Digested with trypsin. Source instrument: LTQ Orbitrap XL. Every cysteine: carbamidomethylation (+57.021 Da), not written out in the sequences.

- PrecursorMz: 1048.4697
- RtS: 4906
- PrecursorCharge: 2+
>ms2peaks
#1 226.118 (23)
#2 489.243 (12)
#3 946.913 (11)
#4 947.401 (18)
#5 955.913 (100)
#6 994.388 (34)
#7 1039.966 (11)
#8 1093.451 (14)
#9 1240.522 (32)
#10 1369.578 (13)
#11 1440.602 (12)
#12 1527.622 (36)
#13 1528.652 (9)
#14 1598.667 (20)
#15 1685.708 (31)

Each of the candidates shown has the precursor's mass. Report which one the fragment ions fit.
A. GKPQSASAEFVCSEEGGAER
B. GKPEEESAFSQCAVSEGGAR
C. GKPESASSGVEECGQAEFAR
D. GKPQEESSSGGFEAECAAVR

A, peptide GKPQSASAEFVCSEEGGAER.

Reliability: 99%
Identified fragments: y5 at 489.243, y9 at 994.388, y10 at 1093.451, y11 at 1240.522, y12 at 1369.578, y13 at 1440.602, y14 at 1527.622, y15 at 1598.667, y16 at 1685.708, y18++ at 955.913, y18-H2O++ at 946.913, y18-NH3++ at 947.401, precursor-NH3++ at 1039.966, int PQ at 226.118